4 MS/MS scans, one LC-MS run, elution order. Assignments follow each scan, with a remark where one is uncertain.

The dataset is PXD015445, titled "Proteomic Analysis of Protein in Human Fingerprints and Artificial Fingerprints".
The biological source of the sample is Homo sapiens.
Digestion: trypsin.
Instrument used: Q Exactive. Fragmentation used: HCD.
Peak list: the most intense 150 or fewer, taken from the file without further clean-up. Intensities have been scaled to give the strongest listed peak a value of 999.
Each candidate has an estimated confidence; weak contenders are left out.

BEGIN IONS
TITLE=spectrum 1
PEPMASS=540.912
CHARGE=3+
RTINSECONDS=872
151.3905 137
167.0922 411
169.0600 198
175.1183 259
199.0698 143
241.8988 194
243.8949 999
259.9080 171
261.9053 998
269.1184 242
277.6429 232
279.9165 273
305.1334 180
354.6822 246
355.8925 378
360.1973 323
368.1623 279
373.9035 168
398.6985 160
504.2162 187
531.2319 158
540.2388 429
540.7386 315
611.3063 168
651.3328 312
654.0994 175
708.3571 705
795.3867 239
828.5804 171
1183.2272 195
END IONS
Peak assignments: y1 = 175.1183; y3 = 360.1973; y4^2 = 277.6429; y5 = 611.3063; y6 = 708.3571; y6^2 = 354.6822; y7 = 795.3867; b2-17 = 169.0600; b3-18 = 305.1334
Assignment: GQHSSGSGQSPGH[Carbamidomethyl]GQR (prob. 0.40)

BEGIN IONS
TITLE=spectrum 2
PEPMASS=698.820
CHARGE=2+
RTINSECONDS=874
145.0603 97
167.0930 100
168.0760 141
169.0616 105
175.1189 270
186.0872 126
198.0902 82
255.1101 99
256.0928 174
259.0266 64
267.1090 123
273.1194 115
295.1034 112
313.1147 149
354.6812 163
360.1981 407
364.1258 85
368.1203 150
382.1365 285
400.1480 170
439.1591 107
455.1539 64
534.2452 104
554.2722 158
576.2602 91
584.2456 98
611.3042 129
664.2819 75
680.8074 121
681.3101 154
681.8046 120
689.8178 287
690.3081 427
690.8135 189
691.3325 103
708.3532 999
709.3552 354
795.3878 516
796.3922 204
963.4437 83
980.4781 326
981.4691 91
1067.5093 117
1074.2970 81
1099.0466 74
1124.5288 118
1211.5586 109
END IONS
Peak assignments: y1 = 175.1189; y3 = 360.1981; y4 = 554.2722; y5 = 611.3042; y6 = 708.3532; y7 = 795.3878; y9 = 980.4781; y10 = 1067.5093; y10^2 = 534.2452; y11 = 1124.5288; y12 = 1211.5586; b2 = 186.0872; b3 = 273.1194; y6-17 = 691.3325; y9-17 = 963.4437; b2-18 = 168.0760; b2-17 = 169.0616; b3-18 = 255.1101; b3-17 = 256.0928; b4-17 = 313.1147; b5-17 = 400.1480; b7-18 = 584.2456; prec-18^2 = 689.8178; prec-17^2 = 690.3081; int(GS) = 145.0603; prec-17^2+i = 690.8135; y6+i = 709.3552; y7+i = 796.3922
Assignment: QGSGSGQSPGH[Carbamidomethyl]GQR (prob. 0.75)

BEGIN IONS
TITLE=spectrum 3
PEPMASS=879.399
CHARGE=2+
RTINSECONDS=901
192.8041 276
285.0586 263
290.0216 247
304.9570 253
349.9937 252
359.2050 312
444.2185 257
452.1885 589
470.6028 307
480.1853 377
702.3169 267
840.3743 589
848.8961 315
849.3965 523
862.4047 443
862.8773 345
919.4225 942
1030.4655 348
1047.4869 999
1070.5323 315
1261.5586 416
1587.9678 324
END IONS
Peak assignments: y3 = 359.2050; y9 = 862.4047; y10 = 919.4225; y11 = 1047.4869; y11-17 = 1030.4655; b5-18 = 480.1853
Assignment: Q[Deamidated]SSGHGRQGSGSGQSPSR (prob. 0.50); alternatively QSSGHGRQ[Deamidated]GSGSGQSPSR (prob. 0.10)

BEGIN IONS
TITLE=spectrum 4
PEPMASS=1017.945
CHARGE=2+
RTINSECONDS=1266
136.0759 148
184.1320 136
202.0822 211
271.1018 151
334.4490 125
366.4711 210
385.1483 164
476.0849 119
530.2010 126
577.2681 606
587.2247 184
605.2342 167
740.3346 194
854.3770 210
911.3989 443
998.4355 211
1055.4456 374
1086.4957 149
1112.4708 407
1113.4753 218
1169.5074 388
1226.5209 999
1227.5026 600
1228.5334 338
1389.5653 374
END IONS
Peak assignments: y7 = 577.2681; y8 = 740.3346; y10 = 854.3770; y11 = 911.3989; y12 = 998.4355; y13 = 1055.4456; y14 = 1112.4708; y15 = 1169.5074; y16 = 1226.5209; y17 = 1389.5653; int(GGS) = 202.0822; imm(Y) = 136.0759; y14+i = 1113.4753
Assignment: SRGGSGGSYGGGGSGGGYGGGSGSR (prob. 0.90)
PTMs: none; Share of listed intensity explained: 66%; Taxon: Homo sapiens; Cleavage: one end was not made by the enzyme